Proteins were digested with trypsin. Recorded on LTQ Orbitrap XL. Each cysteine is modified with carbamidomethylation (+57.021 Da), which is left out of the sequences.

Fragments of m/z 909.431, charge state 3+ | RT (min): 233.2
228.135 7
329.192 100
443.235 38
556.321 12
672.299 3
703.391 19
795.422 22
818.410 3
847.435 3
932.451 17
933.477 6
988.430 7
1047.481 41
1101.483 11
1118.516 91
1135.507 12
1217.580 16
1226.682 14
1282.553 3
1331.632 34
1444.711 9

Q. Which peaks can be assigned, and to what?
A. 329.192 y3 +PGR, 443.235 y4 +N, 556.321 y5 +L, 703.391 y6 +F, 818.410 y7 +D, 932.451 y8 +N, 1047.481 y9 +D, 1118.516 y10 +A, 1217.580 y11 +V, 1331.632 y12 +N, 1444.711 y13 +I, 672.299 b7, 988.430 b10 +TSQ, 1135.507 b11 +F, 1282.553 b12 +F, 1101.483 y10-NH3, 228.135 int. IN

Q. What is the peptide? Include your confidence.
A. TSNPNSATSQFFINVADNDFLNPGR
Match confidence: 99%

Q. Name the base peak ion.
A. The peak at m/z 329.192 is the ion y3, which here means the last 3 residues (PGR), charge 1+.

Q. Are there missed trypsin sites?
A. None were missed.

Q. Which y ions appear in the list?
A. y3, y4, y5, y6, y7, y8, y9, y10, y11, y12 and y13.